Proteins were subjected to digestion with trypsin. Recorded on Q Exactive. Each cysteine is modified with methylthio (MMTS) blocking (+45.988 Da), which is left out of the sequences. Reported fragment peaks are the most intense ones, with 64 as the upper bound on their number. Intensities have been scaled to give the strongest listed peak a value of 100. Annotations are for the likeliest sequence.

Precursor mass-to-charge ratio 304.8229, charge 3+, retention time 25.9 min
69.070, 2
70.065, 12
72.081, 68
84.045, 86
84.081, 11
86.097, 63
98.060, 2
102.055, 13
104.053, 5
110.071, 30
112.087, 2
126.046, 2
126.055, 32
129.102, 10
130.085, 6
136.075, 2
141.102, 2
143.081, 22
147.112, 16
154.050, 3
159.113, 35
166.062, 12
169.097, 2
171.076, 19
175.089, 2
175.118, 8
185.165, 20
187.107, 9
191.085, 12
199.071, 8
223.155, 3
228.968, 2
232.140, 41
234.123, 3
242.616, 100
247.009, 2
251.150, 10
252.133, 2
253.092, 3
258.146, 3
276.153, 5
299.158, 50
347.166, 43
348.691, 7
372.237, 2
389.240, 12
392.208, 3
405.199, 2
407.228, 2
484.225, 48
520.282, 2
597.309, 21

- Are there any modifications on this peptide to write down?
  The answer is no.

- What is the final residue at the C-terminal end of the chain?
  Arginine [R].

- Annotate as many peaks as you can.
  175.118 -> y1 +R | 232.140 -> y2 +G | 347.166 -> y3 +D | 484.225 -> y4 +H | 242.616 -> y4^2 | 597.309 -> y5 +I | 299.158 -> y5^2 | 348.691 -> y6^2 +V | 392.208 -> y7^2 +S | 199.071 -> b2-H2O | 102.055 -> a1 | 159.113 -> int(SV-CO) | 169.097 -> int(SV-H2O) | 187.107 -> int(SV) | 223.155 -> int(IH-CO) | 251.150 -> int(IH) | 253.092 -> int(HD) | 72.081 -> immonium V | 84.045 -> immonium E-H2O | 86.097 -> immonium L/I | 110.071 -> immonium H | 112.087 -> immonium R-NH3

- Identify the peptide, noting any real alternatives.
  ESVIHDGR (high, 99%)